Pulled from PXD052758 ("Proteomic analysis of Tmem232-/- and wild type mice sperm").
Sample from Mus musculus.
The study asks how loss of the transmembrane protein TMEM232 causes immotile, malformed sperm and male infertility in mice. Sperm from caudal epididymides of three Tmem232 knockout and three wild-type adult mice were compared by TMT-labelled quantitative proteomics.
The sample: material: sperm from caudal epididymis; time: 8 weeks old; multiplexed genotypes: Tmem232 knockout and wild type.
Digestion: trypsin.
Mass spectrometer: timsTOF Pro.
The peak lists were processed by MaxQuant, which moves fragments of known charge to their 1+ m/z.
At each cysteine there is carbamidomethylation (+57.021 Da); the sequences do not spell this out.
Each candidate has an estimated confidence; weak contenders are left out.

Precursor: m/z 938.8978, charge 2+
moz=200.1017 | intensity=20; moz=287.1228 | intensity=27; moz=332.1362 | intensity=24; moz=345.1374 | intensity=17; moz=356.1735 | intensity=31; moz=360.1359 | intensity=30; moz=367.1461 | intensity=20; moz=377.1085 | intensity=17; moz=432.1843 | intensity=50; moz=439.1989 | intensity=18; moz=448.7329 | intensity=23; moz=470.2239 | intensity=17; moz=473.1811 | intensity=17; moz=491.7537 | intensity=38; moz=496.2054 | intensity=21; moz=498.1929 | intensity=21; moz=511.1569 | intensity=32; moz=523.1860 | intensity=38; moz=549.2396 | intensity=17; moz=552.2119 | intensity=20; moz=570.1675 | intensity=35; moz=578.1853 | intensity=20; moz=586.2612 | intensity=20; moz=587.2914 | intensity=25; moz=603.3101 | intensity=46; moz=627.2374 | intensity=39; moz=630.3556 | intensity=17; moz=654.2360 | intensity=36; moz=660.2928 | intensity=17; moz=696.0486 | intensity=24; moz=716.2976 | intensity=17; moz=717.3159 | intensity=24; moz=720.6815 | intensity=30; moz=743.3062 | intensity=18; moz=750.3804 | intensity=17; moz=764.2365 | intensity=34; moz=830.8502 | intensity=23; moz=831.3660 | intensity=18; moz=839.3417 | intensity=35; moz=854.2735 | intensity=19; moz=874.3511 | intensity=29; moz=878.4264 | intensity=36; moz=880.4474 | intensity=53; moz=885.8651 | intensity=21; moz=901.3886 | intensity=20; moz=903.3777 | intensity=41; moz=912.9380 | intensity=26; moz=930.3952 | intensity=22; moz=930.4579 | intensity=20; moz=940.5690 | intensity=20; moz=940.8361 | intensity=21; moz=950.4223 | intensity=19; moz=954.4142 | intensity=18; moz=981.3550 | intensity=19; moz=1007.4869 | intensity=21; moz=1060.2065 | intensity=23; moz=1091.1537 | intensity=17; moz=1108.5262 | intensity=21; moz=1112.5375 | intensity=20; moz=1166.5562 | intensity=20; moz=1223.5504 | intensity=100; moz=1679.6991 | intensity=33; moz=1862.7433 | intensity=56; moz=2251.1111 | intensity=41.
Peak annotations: 603.3101 = y5, 750.3804 = y6 +F, 878.4264 = y7 +Q, 1007.4869 = y8 +E, 1108.5262 = y9 +T, 1223.5504 = y10 +D, 839.3417 = y13(2+) +CYM, 903.3777 = y14(2+) +Q, 200.1017 = b2 +AQ, 360.1359 = b3 +C, 654.2360 = b5 +YM, 830.8502 = y13-NH3(2+), 981.3550 = b8-H2O, 332.1362 = a3, 930.3952 = p-NH3(2+), 570.1675 = int CYMD
Top candidate: AQCYMDTEQFEEAVR (confident)
Theoretical neutral mass: 1875.7767 Da
Share of listed intensity explained: 30%
Bonds covered: 9 of 14
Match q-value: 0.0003
Species: Mus musculus
Measured neutral mass: 1875.781 Da